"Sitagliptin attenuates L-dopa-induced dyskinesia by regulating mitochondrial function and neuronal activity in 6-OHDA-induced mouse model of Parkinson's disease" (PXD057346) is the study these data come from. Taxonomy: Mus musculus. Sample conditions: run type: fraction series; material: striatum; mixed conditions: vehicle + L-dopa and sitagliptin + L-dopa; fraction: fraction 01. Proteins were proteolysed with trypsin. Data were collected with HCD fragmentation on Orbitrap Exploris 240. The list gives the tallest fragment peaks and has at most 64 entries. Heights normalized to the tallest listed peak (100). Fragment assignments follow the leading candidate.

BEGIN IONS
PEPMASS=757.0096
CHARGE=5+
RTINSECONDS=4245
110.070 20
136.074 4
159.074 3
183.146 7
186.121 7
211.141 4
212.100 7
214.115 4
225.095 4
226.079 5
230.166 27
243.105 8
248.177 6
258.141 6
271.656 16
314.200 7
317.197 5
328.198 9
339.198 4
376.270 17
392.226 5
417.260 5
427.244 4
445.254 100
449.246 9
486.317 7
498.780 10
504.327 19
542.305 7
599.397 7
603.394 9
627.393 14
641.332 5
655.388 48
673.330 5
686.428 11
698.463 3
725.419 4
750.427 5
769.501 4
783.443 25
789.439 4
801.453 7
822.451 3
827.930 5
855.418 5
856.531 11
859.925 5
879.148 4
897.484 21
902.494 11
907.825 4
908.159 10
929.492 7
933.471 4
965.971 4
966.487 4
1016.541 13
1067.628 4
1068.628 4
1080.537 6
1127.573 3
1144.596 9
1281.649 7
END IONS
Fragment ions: 110.070 H immonium; 136.074 Y immonium; 159.074 SA internal; 183.146 PL-CO internal; 186.121 NV-CO internal; 211.141 PL internal; 212.100 PN internal; 214.115 NV internal; 230.166 cleaved tag; 243.105 QN internal; 258.141 VSA internal; 317.197 b(1); 339.198 QPL internal; 376.270 y(1); 417.260 a(2); 427.244 b(2)-H2O; 445.254 b(2); 486.317 y(2)-H2O; 504.327 y(2); 542.305 b(3); 599.397 LQK[+229.1629] internal; 603.394 y(3); 627.393 a(4); 641.332 y(9)-CH4SO++; 655.388 b(4); 673.330 y(9)++; 686.428 y(4)-CH4SO; 698.463 VLQK[+229.1629] internal; 750.427 y(4); 783.443 b(5); 801.453 y(5)-CH4SO; 827.930 y(12)-CH4SO++; 859.925 y(12)++; 897.484 b(6); 902.494 y(6)-CH4SO; 1016.541 y(7)-CH4SO; 1080.537 y(7); 1144.596 y(8)-CH4SO; 1281.649 y(9)-CH4SO
Possible sequences:
1. [+229.1629]-SQPLQNVSAVLQK[+229.1629]PNPLYHQNTDM[+15.9949]VQK[+229.1629] (prob. 99%)
Formula: C158[13C]12H277N42[15N]3O49S; Intensity explained: 76%; Bond coverage: 13 of 26; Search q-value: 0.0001; Taxon: Mus musculus; Precursor neutral mass: 3780.012 Da; Order not fixed by the main ion series: V7-N15, P16-Y18, H19-Q20, N21-D23